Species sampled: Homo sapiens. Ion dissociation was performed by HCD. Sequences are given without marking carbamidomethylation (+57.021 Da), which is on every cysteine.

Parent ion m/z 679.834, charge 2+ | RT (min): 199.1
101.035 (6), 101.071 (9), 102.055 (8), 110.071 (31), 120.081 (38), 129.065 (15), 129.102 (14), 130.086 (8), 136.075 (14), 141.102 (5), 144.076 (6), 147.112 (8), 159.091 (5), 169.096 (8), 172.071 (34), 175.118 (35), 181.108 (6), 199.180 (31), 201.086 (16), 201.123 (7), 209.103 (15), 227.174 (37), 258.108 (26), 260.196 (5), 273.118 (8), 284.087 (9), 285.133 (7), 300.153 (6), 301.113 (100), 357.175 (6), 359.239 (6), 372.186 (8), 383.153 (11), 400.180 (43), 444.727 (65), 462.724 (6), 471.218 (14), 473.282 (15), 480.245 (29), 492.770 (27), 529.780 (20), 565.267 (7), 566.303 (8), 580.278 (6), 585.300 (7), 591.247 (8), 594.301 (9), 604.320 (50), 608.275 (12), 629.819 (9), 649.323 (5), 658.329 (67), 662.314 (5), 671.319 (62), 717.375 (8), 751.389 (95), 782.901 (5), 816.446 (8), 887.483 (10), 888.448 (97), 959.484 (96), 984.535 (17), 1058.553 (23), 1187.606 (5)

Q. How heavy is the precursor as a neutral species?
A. From (m/z − 1.00728) × 2 we get 1357.653 Da.

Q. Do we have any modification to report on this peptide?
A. Yes. The peptide carries the following: carbamylation on the N-terminus.

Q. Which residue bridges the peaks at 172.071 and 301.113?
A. The peaks are 129.042 apart, matching glutamate (E) with residue mass 129.043.

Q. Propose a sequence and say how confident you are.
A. [Carbamyl]-GAEVAHFMNALR (0.99)

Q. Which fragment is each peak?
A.
301.113 → b(3)
888.448 → y(7)
959.484 → y(8)
751.389 → y(6)
444.727 → y(7)^2
671.319 → prec-17^2
604.320 → y(5)
400.180 → b(4)
120.081 → F immonium
175.118 → y(1)
172.071 → b(2)
110.071 → H immonium
480.245 → y(8)^2
1058.553 → y(9)
529.780 → y(9)^2
201.086 → AE internal
473.282 → y(4)
209.103 → AH internal
471.218 → b(5)
608.275 → b(6)
594.301 → y(10)^2
629.819 → y(11)^2
372.186 → a(4)
273.118 → a(3)
102.055 → E immonium
285.133 → HF internal
585.300 → y(10)-18^2
101.035 → b(1)
144.076 → a(2)
181.108 → AH-28 internal
300.153 → AEV internal
580.278 → a(6)
359.239 → y(3)

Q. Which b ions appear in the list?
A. b1, b2, b3, b4, b5 and b6.